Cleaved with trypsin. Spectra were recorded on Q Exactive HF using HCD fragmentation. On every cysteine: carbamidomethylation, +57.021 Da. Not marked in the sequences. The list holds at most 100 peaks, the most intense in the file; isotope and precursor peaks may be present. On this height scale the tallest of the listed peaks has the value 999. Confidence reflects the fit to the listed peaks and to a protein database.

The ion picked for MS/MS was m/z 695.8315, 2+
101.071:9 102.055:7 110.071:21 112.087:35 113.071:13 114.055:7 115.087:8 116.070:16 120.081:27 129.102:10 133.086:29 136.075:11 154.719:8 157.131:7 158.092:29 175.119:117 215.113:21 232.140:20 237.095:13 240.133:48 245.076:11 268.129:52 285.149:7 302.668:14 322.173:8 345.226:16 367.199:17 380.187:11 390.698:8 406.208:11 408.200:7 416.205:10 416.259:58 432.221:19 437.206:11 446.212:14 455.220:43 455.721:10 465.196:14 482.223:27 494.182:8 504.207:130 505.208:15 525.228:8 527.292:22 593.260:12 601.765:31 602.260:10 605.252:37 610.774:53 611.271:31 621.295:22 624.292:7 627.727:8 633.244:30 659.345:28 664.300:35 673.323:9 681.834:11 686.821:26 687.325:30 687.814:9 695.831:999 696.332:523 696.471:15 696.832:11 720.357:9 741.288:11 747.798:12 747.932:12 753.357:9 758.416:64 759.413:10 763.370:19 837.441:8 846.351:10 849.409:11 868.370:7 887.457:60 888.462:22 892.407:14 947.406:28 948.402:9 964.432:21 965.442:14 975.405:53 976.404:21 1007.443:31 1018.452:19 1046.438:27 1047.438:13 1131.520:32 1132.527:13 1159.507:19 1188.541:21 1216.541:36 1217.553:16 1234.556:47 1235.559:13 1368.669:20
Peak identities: [(175.12, "y1 +R"), (232.14, "y2 +G"), (345.23, "y3 +L"), (416.26, "y4 +A"), (659.35, "y6 +NE"), (846.35, "b8"), (975.41, "b9 +E"), (1046.44, "b10 +A"), (1159.51, "b11 +L"), (1216.54, "b12 +G"), (158.09, "y1-NH3"), (215.11, "y2-NH3"), (527.29, "y5-H2O"), (947.41, "a9"), (1131.52, "a11"), (1188.54, "a12"), (686.82, "precursor-H2O++"), (687.33, "precursor-NH3++"), (695.83, "precursor++"), (102.06, "immonium E"), (110.07, "immonium H"), (112.09, "immonium R-NH3"), (136.08, "immonium Y"), (696.33, "precursor++ isotope"), (696.83, "precursor++ 2nd isotope"), (948.40, "a9 isotope"), (976.40, "b9 isotope"), (1047.44, "b10 isotope"), (1132.53, "a11 isotope"), (1217.55, "b12 isotope")]
Candidates:
* YVAGM[Oxidation]HGNEALGR | 0.95
Matched intensity: 62%
Bonds covered: 6 of 12
Observed mass: 1389.648 Da
Order not shown by the fragments: Y1-G7